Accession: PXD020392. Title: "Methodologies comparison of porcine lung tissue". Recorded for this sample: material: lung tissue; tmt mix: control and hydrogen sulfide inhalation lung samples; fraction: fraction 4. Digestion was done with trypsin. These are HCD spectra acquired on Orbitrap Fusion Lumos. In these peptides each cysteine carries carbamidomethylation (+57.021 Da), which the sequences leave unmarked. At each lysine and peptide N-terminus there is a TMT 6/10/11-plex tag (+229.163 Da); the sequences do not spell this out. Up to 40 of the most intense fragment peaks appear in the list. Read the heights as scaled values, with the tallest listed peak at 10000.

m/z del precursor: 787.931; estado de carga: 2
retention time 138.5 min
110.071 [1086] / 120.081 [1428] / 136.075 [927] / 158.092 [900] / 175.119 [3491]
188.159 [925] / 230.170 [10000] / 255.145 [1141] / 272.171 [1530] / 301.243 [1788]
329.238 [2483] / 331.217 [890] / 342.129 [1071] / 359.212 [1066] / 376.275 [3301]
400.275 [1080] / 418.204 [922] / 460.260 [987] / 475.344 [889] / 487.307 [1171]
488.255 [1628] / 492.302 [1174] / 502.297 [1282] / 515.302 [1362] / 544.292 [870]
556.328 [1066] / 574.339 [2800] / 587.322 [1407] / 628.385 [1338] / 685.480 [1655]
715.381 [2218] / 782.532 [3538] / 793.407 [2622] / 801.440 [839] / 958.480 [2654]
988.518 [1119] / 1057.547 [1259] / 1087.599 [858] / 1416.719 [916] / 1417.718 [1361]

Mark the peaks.
imm(F): 120.081
y1-NH3: 158.092
y1: 175.119
whole tag: 230.170
y2-NH3: 255.145
y2: 272.171
a1: 331.217
b1: 359.212
a2: 460.260
b2: 488.255
b3: 587.322
b4: 715.381
b6: 958.480
b7: 1057.547
y9: 1087.599

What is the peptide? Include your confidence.
EEVQWGVFVPR, probability 0.99

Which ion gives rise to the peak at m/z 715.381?
Identity of m/z 715.381: b4 - the first 4 residues (EEVQ), charge 1+.

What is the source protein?
WD repeat-containing protein 75 (WDR75, A0A8D1RUJ8), residues 627 to 637.

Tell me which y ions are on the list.
y1, y2 and y9.